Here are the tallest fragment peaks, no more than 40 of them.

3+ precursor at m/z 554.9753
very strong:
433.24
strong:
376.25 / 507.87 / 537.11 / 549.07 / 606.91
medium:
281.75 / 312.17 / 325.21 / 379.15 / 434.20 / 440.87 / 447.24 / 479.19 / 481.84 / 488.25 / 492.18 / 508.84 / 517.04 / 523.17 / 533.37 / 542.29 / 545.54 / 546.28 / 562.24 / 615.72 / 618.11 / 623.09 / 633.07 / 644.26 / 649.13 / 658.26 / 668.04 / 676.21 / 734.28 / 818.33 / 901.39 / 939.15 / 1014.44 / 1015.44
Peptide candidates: {"VAYLDPLELSEGK(+229.16)": "99%"}
Calculated monoisotopic mass: 1661.9079 Da | Precursor mass error: -2.3 ppm | Matched intensity: 55% | Cleavages seen: 5 of 12 | Organism: Homo sapiens | Observed mass: 1661.904 Da | Residues whose order the peaks leave open: V1-L4, D5-E8, S10-E11
Ions assigned: 376.25 (y1) | 433.24 (y2) | 325.21 (y4^2) | 447.24 (b4) | 901.39 (b8) | 1014.44 (b9) | 507.87 (b9^2) | 615.72 (b11^2) | 644.26 (b12^2) | 606.91 (b11-H2O^2) | 281.75 (y3^2 or b5^2) | 542.29 (b10-H2O^2 or y8-H2O^2) | 562.24 (y3 or b5) | 549.07 (precursor-H2O^3) | 434.20 (y2 isotope) | 1015.44 (b9 isotope)

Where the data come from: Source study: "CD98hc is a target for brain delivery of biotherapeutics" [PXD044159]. Organism: Homo sapiens. Proteins were proteolysed with trypsin. Mass spectrometer: Orbitrap Fusion. Fragmentation method: CID. MS2 resolution: low (0.5 m/z tolerance).